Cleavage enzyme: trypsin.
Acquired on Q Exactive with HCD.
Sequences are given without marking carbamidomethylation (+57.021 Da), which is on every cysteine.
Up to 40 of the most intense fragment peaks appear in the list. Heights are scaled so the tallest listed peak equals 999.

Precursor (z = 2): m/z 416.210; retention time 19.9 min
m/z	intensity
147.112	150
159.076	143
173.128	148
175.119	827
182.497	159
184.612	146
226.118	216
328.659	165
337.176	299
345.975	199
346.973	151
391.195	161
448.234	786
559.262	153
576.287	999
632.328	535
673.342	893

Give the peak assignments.
b2	159.076
y1	175.119
int(PQ)	226.118
y5-NH3++	328.659
y5++	337.176
y3	448.234
y4-NH3	559.262
y4	576.287
y5	673.342

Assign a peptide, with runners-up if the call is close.
#1 ASPQLCR - 98%

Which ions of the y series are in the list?
y1, y3, y4 and y5.